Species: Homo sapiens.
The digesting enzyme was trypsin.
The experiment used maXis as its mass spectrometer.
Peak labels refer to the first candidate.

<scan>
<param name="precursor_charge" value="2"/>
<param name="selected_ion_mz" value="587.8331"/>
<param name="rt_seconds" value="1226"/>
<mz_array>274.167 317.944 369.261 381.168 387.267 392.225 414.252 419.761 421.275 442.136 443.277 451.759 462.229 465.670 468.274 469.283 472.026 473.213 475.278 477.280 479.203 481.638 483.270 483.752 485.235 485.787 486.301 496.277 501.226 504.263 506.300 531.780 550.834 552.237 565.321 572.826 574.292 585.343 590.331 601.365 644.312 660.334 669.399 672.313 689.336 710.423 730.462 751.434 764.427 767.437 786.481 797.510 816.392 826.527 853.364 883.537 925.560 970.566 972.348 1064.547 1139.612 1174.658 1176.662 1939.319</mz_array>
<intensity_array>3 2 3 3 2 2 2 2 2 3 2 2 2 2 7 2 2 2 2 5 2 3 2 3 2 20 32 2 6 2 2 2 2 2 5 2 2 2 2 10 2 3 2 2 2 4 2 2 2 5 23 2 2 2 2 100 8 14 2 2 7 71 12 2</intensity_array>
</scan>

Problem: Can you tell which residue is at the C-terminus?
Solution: Arginine, symbol R.

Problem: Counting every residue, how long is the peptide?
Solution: 10 residues in total.

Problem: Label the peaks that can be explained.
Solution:
y3 +LVR: 387.267
y5 +DV: 601.365
y6 +K[Carbamidomethyl]: 786.481
y7 +P: 883.537
y8 +S: 970.566
y8(2+): 485.787
b5: 574.292
y3-H2O: 369.261
y8-NH3(2+): 477.280
prec: 1174.658
internal SPK[Carbamidomethyl]D: 485.235

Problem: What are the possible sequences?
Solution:
#1 GFSPK[Carbamidomethyl]DVLVR - 90%

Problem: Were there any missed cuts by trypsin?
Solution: Zero.

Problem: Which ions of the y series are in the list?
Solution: y3, y5, y6, y7 and y8.

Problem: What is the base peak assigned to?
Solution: For m/z 883.537, the assignment is y7: the last 7 residues (PKDVLVR), charge 1+.

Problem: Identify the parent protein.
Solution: Immunoglobulin alpha-2 heavy chain (P0DOX2), residues 356 to 365 (not unique: other genes encoding it, 2).